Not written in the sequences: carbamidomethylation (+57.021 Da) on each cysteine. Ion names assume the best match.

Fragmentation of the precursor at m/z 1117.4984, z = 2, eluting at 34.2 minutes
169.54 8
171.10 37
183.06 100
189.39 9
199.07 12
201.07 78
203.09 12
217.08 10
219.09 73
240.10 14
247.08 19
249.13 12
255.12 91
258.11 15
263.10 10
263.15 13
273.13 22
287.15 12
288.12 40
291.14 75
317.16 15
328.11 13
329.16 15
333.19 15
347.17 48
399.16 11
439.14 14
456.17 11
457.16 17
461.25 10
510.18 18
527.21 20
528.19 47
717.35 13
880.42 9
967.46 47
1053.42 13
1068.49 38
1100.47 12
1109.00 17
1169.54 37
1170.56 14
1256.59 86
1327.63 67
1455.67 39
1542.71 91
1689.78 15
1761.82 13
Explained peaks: 333.19 is y3 +ASR; 461.25 is y4 +Q; 880.42 is y7 +YQQ; 967.46 is y8 +S; 1068.49 is y9 +T; 1169.54 is y10 +T; 1256.59 is y11 +S; 1327.63 is y12 +A; 1455.67 is y13 +Q; 1542.71 is y14 +S; 1689.78 is y15 +F; 258.11 is b2 +QE; 240.10 is b2-H2O; 328.11 is b3-NH3; 456.17 is b4-H2O; 457.16 is b4-NH3; 527.21 is b5-H2O; 528.19 is b5-NH3; 199.07 is internal-ES-H2O; 217.08 is internal-ES; 288.12 is internal-SEA
Peptide call: QESEAFSQASTTSYQQQASR
Conf.: very strong
Lower-ranked matches: n/a
Elemental formula: C91H140N28O38 | Monoisotopic mass: 2232.9883 Da | Precursor error: -2.7 ppm | Cleavages seen: 12 of 19 | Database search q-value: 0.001 | Stretches of unproven order: Q1-E2, S3-A5, Y14-Q16, A18-R20

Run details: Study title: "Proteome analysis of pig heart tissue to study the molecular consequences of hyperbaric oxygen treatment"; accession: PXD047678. The sample analysed here came from Sus scrofa domesticus. Experimental condition: material: heart tissue (left ventricle); treatment: control (normobaric ventilation); extract: Triton X-100 soluble supernatant. The protein sample was treated with trypsin for digestion. The peptide ions were fragmented by HCD; the mass spectrometer was Q Exactive.